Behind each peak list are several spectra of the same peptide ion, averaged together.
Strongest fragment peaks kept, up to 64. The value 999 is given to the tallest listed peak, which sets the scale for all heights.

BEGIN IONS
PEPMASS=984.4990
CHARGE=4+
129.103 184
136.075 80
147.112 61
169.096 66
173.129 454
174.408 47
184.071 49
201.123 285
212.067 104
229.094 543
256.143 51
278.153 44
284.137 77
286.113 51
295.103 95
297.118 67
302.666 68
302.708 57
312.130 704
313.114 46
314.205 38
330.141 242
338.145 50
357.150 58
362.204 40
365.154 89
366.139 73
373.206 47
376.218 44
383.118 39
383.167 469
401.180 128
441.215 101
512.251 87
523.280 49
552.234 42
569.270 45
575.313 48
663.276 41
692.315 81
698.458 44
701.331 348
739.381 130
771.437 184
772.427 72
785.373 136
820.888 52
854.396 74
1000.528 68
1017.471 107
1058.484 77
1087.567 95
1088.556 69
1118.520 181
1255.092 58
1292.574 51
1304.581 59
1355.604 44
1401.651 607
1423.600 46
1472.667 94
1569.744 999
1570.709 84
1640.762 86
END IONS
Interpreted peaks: 147.112 y1 +K; 362.204 y3 +TN; 575.313 y5 +NV; 771.437 y7 +PV; 1000.528 y10 +GTA; 1087.567 y11 +S; 201.123 b2 +TV; 314.205 b3 +L; 129.103 y1-H2O; 173.129 a2; 136.075 imm Y; 1088.556 y11 13C
Shortlist:
#1 TVLTN(deam)SGVLYITDDGKHIIQGPM(ox)YDVSGTAPVNVTNK, tentative

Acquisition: The sample is from Escherichia coli. Fragmentation | HCD.